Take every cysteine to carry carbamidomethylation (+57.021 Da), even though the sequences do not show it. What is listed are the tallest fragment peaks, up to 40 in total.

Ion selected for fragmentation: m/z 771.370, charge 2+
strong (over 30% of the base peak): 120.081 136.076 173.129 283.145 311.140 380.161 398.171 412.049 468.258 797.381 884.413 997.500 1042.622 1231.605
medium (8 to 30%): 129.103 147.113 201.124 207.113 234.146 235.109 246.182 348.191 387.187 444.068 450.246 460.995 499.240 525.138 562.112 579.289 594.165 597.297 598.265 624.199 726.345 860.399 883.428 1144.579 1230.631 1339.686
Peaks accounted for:
120.081  F immonium
129.103  y1-H2O
136.076  Y immonium
147.113  y1
173.129  int. LS-CO
201.124  int. LS
207.113  int. SF-CO
235.109  int. SF
283.145  a2
311.140  b2
348.191  int. SFL
380.161  b3-H2O
398.171  b3
450.246  y4-H2O
468.258  y4
579.289  y5-H2O
597.297  y5
726.345  y6
797.381  y7
884.413  y8
997.500  y9
1144.579  y10
1231.605  y11
Best match: FYSFLSAQ[+0.9840]EPSHK
P(correct): 0.99
Mods: deamidation on Q8; Chemical formula: C72H100N16O22; Intensity explained: 74%; Backbone bonds with an ion: 9 of 12; Source protein: Protein phosphatase 1E (PPM1E, Q8WY54); Measured neutral mass: 1540.725 Da; Stretches of unproven order: F1-Y2, P10-H12

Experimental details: Sample source (organism): Homo sapiens. Enzymatic digestion was performed using trypsin. Fragmentation mode: HCD.